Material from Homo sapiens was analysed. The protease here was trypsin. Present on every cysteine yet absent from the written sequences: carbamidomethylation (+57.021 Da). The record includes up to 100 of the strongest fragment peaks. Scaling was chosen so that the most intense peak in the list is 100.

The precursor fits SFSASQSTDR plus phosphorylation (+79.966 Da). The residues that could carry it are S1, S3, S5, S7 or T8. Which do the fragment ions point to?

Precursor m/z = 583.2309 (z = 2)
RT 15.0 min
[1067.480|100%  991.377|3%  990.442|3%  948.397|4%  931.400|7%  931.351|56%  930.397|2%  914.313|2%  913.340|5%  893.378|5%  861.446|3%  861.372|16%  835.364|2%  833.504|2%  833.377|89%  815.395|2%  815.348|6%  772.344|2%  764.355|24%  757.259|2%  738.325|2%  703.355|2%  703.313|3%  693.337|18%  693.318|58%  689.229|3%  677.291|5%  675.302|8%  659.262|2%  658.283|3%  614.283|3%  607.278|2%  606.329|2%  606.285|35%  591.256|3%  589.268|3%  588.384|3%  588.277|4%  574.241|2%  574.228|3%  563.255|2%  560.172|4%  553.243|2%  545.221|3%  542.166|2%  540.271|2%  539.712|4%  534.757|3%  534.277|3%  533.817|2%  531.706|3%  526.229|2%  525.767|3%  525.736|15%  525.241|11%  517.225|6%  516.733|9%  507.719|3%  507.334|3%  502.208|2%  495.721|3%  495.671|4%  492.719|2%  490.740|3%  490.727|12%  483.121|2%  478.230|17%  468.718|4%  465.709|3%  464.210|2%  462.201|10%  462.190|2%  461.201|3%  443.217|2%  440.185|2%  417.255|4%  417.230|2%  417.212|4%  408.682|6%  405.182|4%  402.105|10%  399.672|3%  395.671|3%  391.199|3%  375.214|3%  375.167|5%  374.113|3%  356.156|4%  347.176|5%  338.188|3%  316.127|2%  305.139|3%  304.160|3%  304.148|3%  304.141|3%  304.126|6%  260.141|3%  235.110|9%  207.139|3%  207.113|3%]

The modification sits at S3, so the peptide is SFS(+79.97)ASQSTDR. S3 fits b2 at 235.110, y9++ at 539.712 and y8 at 931.351; the alternative, S1, fails to. The observation of b3 at 402.105, y6 at 693.318 and y7 at 764.355 is consistent with S3 and inconsistent with S5. y5 at 606.285, y6 at 693.318 and y7 at 764.355 will fit S3 but will not fit S7.

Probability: 0.99
Labelled peaks:
mz,ion
207.113,a2
235.110,b2
304.126,b3-H3PO4
374.113,a3
375.167,b4-H3PO4
391.199,y3
402.105,b3
461.201,y4-NH3
462.201,b5-H3PO4
478.230,y4
490.727,y9-H3PO4++
539.712,y9++
542.166,b5-H2O
560.172,b5
574.228,parent-H2O++
588.277,y5-H2O
589.268,y5-NH3
606.285,y5
675.302,y6-H2O
677.291,b7-H3PO4
693.318,y6
757.259,b7-H2O
764.355,y7
833.377,y8-H3PO4
893.378,b9-H3PO4
913.340,y8-H2O
914.313,y8-NH3
931.351,y8